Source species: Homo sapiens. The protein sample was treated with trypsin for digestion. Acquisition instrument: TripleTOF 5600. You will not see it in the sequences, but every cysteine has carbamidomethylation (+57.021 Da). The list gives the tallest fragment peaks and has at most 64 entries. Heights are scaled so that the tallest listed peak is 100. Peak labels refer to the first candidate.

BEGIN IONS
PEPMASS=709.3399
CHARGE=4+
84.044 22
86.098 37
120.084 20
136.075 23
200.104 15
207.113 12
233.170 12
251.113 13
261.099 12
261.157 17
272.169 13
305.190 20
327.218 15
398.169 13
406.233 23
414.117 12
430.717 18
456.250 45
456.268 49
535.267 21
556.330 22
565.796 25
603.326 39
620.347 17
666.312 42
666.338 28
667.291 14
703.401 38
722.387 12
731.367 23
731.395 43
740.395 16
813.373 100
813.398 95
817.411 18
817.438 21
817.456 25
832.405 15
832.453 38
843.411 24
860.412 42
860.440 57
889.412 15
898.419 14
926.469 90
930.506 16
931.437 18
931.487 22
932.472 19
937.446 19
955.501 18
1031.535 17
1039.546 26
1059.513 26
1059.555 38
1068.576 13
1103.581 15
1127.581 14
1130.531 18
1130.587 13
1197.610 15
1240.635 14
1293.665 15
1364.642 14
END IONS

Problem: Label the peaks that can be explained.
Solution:
y4: 406.233
y5: 535.267
y6: 666.312
y7: 813.373
y8: 926.469
y9: 1039.546
y11: 1240.635
b3: 327.218
b4: 456.250
b5: 603.326
b6: 731.395
b7: 860.440
b7^2+: 430.717
b9: 1059.513
b12: 1364.642
b7-17: 843.411
internal AQ: 200.104
internal LF: 261.157
imm E-18: 84.044
imm L/I: 86.098
imm F: 120.084
imm Y: 136.075

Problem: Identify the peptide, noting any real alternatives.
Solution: RAVEFQEAQAYADDNSLLFMETSAK
Estimated confidence: 99%

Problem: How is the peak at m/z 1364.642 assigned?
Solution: The peak at m/z 1364.642 is assigned to b12, which represents the first 12 residues (RAVEFQEAQAYA), charge 1+.